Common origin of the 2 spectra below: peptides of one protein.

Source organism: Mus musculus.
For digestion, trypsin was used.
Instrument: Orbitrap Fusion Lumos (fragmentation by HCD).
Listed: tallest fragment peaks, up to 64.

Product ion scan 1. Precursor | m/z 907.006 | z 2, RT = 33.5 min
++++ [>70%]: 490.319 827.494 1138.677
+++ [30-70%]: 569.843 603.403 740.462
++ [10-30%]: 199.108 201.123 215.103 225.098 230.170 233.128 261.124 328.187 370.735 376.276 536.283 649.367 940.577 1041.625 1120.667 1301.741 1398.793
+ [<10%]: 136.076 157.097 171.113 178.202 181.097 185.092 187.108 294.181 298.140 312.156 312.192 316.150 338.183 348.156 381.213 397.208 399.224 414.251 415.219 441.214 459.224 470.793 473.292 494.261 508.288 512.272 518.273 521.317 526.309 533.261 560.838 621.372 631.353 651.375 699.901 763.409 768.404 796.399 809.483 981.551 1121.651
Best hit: VDLSPYPTISHINK[+229.1629] - 99%
Fragment assignments: 136.076 [imm Y]; 157.097 [int. SP-CO]; 171.113 [int. PT-CO]; 181.097 [int. PT-H2O]; 185.092 [int. SP]; 187.108 [a2]; 199.108 [int. PT]; 201.123 [int. LS]; 215.103 [b2]; 225.098 [int. SH]; 230.170 [tag ion]; 233.128 [int. PY-CO]; 261.124 [int. PY]; 294.181 [int. PTI-H2O]; 298.140 [int. DLS-H2O]; 312.192 [int. PTI]; 316.150 [int. DLS]; 328.187 [b3]; 338.183 [int. ISH]; 348.156 [int. SPY]; 376.276 [y1]; 397.208 [b4-H2O]; 399.224 [int. PTIS]; 415.219 [b4]; 459.224 [int. PYPT]; 473.292 [y2-NH3]; 490.319 [y2]; 494.261 [b5-H2O]; 512.272 [b5]; 521.317 [y7^2+]; 536.283 [int. PTISH]; 560.838 [y8-H2O^2+]; 569.843 [y8^2+]; 603.403 [y3]; 649.367 [int. PTISHI]; 651.375 [y9^2+]; 699.901 [y10^2+]; 740.462 [y4]; 809.483 [y5-H2O]; 827.494 [y5]; 940.577 [y6]; 1041.625 [y7]; 1120.667 [y8-H2O]; 1121.651 [y8-NH3]; 1138.677 [y8]; 1301.741 [y9]; 1398.793 [y10]

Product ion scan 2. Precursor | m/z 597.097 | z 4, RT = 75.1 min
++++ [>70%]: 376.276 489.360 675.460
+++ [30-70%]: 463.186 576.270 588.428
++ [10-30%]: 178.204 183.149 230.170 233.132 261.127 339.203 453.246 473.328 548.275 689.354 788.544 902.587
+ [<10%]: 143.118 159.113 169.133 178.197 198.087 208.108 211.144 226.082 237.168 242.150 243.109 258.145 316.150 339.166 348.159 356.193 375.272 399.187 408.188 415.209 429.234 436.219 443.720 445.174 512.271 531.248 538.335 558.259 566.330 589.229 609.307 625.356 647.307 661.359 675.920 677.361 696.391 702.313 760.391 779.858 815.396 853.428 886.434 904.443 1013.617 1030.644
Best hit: M[+15.9949]ISDLIASGIQPLQNLSVLK[+229.1629] - 99%
Fragment assignments: 183.149 [int. PL-CO]; 211.144 [int. PL]; 230.170 [tag ion]; 233.132 [a2]; 242.150 [int. IQ]; 243.109 [int. QN]; 258.145 [int. SGI]; 261.127 [b2]; 316.150 [int. ISD]; 339.203 [int. IQP]; 348.159 [b3]; 356.193 [int. LQN]; 376.276 [y1]; 399.187 [b4-CH4SO]; 429.234 [int. ISDL]; 445.174 [b4-H2O]; 453.246 [int. PLQN]; 463.186 [b4]; 489.360 [y2]; 512.271 [b5-CH4SO]; 548.275 [a5]; 558.259 [b5-H2O]; 566.330 [int. PLQNL]; 576.270 [b5]; 588.428 [y3]; 625.356 [b6-CH4SO]; 661.359 [a6]; 675.460 [y4]; 675.920 [y10-H2O^2+]; 689.354 [b6]; 696.391 [b7-CH4SO]; 760.391 [b7]; 788.544 [y5]; 886.434 [b9-H2O]; 902.587 [y6]; 904.443 [b9]; 1013.617 [y7-NH3]; 1030.644 [y7]

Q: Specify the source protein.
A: Maleylacetoacetate isomerase (Gstz1, Q9WVL0).

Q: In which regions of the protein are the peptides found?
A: MISDLIASGIQPLQNLSVLK (101-120), VDLSPYPTISHINK (178-191).

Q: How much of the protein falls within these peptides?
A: Sequence coverage is 16% (34 of 216 residues).